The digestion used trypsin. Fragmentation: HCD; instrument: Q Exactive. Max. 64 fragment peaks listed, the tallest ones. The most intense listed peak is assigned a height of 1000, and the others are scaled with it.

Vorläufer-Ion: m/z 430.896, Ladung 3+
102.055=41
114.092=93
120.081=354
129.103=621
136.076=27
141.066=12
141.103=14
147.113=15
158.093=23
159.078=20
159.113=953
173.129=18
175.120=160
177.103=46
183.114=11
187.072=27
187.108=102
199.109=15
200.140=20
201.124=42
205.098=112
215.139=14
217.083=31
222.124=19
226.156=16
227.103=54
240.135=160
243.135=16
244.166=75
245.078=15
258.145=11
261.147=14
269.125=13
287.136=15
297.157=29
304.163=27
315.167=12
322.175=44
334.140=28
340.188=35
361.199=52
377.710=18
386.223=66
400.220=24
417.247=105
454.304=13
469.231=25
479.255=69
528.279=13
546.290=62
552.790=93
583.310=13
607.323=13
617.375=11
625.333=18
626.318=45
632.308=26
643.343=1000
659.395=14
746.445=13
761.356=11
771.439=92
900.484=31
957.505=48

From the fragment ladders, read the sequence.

Precursor (3+) at m/z 430.896: neutral mass 1289.666 Da.

y ladder, read from the C-terminal end, beginning with water plus a proton (19.018):
y1 175.120: +156.102 = R
y2 304.163: +129.043 = E
y3 417.247: +113.084 = L/I
y4 546.290: +129.043 = E
y5 643.343: +97.053 = P
y6 771.439: +128.096 = K
y7 900.484: +129.045 = E
y8 957.505: +57.021 = G
Subtract the last y ion from the whole peptide (MH+): 333.17 = an unread stretch

What the steps support is <333.17>GEKPELER; they leave the rest open. L stands for leucine or isoleucine, which have the same mass.

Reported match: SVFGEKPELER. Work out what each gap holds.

333.17: SVF, 333.169 by calculation
Total: 1289.662 Da calculated, 1289.666 Da from the precursor.

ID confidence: 99%
Ions assigned:
| m/z | ion |
|---|---|
| 102.055 | imm. E |
| 120.081 | imm. F |
| 158.093 | y1-NH3 |
| 159.078 | internal GE-CO |
| 159.113 | a2 |
| 175.120 | y1 |
| 177.103 | internal FG-CO |
| 187.072 | internal GE |
| 187.108 | b2 |
| 199.109 | internal PE-CO |
| 205.098 | internal FG |
| 215.139 | internal EL-CO |
| 226.156 | internal KP |
| 227.103 | internal PE |
| 240.135 | internal EK-H2O |
| 243.135 | internal EL |
| 258.145 | internal EK |
| 287.136 | y2-NH3 |
| 297.157 | internal GEK-H2O |
| 304.163 | y2 |
| 315.167 | internal GEK |
| 322.175 | y5 2+ |
| 334.140 | internal FGE |
| 340.188 | internal PEL |
| 377.710 | y6-NH3 2+ |
| 386.223 | y6 2+ |
| 400.220 | y3-NH3 |
| 417.247 | y3 |
| 469.231 | internal PELE |
| 479.255 | y8 2+ |
| 528.279 | y4-H2O |
| 546.290 | y4 |
| 552.790 | y9 2+ |
| 625.333 | y5-H2O |
| 626.318 | y5-NH3 |
| 643.343 | y5 |
| 771.439 | y6 |
| 900.484 | y7 |
| 957.505 | y8 |